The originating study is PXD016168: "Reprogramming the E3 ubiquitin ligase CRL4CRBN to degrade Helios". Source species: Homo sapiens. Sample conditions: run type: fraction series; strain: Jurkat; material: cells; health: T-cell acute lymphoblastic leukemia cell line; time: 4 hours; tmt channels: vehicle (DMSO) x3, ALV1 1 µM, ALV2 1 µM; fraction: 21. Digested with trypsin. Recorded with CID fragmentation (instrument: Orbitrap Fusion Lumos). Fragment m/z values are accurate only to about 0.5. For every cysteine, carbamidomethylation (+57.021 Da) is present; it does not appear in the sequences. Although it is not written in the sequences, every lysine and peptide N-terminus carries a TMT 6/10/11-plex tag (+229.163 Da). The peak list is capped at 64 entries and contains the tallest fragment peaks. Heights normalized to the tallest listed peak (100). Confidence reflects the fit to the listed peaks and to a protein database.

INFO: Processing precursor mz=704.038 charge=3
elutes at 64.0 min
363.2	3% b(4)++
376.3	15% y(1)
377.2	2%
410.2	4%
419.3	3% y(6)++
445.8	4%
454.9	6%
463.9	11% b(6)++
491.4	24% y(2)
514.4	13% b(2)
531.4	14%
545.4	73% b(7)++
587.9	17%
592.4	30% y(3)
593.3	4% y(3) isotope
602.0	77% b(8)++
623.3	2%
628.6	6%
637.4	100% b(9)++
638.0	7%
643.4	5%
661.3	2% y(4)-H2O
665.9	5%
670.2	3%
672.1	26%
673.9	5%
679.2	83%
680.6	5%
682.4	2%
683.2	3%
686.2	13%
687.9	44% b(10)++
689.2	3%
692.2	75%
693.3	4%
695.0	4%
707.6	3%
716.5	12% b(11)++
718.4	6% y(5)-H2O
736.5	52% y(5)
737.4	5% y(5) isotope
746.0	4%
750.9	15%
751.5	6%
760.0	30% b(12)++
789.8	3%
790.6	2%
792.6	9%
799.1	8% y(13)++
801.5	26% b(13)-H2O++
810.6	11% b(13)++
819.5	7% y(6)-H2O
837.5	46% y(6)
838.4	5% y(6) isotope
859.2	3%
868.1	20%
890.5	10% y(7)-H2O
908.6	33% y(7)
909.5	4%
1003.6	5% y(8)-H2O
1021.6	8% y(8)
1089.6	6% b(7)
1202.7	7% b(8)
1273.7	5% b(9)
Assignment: FHPNSNYLATGSTDK
Estimated confidence: very strong, 99%
Alternatives: -
Modified residues: only the fixed ones
Calculated monoisotopic mass: 2109.0897 Da
Intensity explained: 65%
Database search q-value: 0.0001
Measured neutral mass: 2109.092 Da
Order not shown by the fragments: F1-H2, P3-N4, S5-N6